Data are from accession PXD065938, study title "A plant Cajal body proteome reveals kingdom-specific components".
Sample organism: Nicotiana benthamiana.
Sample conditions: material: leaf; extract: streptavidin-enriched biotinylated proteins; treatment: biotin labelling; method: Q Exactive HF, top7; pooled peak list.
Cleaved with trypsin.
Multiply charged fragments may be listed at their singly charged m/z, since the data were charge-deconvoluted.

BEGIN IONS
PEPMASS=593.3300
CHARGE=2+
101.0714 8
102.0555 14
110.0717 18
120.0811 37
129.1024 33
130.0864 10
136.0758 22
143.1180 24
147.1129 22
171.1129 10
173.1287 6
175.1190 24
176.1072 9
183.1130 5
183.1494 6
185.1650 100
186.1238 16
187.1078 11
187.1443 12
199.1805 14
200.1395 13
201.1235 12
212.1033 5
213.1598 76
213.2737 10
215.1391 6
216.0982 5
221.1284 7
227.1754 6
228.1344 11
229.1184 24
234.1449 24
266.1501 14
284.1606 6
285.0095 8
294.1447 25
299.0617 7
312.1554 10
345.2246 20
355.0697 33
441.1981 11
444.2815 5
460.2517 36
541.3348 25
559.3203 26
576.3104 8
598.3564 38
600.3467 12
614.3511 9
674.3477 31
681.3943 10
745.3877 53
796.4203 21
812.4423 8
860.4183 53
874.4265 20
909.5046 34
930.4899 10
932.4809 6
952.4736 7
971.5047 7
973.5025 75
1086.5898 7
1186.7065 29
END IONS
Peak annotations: 147.1129 is y(1), 234.1449 is y(2), 444.2815 is y(4), 541.3348 is y(5), 598.3564 is y(6), 745.3877 is y(7), 860.4183 is y(8), 973.5025 is y(9), 1086.5898 is y(10), 213.1598 is b(2), 129.1024 is y(1)-18, 130.0864 is y(1)-17, 681.3943 is y(7)-64, 796.4203 is y(8)-64, 909.5046 is y(9)-64, 185.1650 is a(2)
Interpretation: VLLDM[+15.9949]GPPISK (almost certain)
Chemical formula: C53H92N12O16S; Monoisotopic mass: 1184.6475 Da; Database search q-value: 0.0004; Measured neutral mass: 1184.645 Da; Residues whose order the peaks leave open: P8-I9